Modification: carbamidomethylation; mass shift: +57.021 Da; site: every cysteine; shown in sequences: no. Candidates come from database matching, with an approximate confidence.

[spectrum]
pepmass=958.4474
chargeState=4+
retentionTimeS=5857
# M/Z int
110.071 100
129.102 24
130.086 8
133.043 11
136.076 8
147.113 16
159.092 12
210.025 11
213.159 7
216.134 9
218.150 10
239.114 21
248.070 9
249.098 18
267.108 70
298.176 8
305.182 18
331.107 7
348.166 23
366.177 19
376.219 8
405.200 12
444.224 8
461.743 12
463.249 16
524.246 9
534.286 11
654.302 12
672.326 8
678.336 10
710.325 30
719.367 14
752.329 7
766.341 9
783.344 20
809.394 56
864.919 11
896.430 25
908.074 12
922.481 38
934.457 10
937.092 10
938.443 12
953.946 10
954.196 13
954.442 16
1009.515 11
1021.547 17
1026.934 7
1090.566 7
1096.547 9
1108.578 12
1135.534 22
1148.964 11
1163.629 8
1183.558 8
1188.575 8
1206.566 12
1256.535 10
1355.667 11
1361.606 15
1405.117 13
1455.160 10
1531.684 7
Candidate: HEVTGWVLVSPLSKEDAGEYECHASNSQGQASASAK selected as M+1
How sure: probable, 90%
Modifications: only the fixed ones; Monoisotopic mass: 3828.7649 Da; Share of listed intensity explained: 79%; Source protein: Insulin-like growth factor-binding protein 7 (IGFBP7, Q16270); Species: Homo sapiens; Order taken from the database: H1-E2, T4-G5, P11-L12, S13-K14, E15-D16, A17-E21, C22-H23, S25-N26, S27-Q28, G29-Q30
Identified fragments:
ion	m/z
y1 +K	147.11
y2 +A	218.15
y3 +S	305.18
y4 +A	376.22
y5 +S	463.25
y6 +A	534.29
y8 +GQ	719.37
y10 +SQ	934.46
y12 +SN	1135.53
y13 +A	1206.57
y15(2+) +CH	752.33
y20(2+)	1026.93
y22(2+) +ED	1148.96
y24(2+) +SK	1256.54
y26(2+) +PL	1361.61
y26(3+)	908.07
y27(2+) +S	1405.12
b2 +HE	267.11
b3 +V	366.18
b5 +TG	524.25
b6 +W	710.33
b7 +V	809.39
b7(2+)	405.20
b8 +L	922.48
b8(2+)	461.74
b9 +V	1021.55
b10 +S	1108.58
y1-H2O	129.10
y1-NH3	130.09
b2-H2O	249.10
b3-H2O	348.17
b10-H2O	1090.57
a2	239.11
precursor-NH3(4+)	953.95
internal VL	213.16
internal SK	216.13
internal SPL	298.18
internal VTGW	444.22
imm H	110.07
imm C(cam)	133.04
imm Y	136.08
imm W	159.09
precursor-NH3(4+)+i	954.20
precursor-NH3(4+)+2i	954.44

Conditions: Sampled organism(s): Homo sapiens. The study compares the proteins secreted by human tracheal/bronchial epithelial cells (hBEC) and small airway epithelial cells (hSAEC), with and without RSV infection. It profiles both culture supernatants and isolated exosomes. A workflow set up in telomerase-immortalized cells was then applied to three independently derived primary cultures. The digesting enzyme was trypsin. Method used for fragmentation: HCD.